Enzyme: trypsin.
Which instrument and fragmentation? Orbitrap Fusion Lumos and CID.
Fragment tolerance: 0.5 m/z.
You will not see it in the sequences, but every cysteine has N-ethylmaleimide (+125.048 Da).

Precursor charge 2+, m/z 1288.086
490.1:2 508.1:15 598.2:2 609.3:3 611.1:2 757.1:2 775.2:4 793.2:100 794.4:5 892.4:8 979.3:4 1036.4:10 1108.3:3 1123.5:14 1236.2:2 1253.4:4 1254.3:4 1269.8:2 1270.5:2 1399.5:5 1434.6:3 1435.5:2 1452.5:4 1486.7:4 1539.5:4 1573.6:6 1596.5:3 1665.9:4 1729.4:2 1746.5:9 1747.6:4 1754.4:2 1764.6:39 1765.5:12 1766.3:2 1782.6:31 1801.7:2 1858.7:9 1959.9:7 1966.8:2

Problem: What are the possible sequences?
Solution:
#1 EMVANATGCSSIYSGSVPSTPYTK - firm, 99%

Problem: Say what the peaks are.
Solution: 508.1 y4 | 609.3 y5 | 793.2 y7 | 892.4 y8 | 979.3 y9 | 1036.4 y10 | 1123.5 y11 | 1399.5 y13 | 1486.7 y14 | 1573.6 y15 | 1801.7 y16 | 1858.7 y17 | 1959.9 y18 | 1108.3 y21^2 | 1452.5 b13 | 1539.5 b14 | 1596.5 b15 | 1782.6 b17 | 1966.8 b19 | 490.1 y4-18 | 775.2 y7-18 | 598.2 b6-18 | 757.1 b8-17 | 1434.6 b13-18 | 1764.6 b17-18 | 794.4 y7 isotope | 1765.5 b17-18 isotope

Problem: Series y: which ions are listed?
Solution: y4, y5, y7, y8, y9, y10, y11, y13, y14, y15, y16, y17, y18 and y21.

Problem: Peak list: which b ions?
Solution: b13, b14, b15, b17 and b19.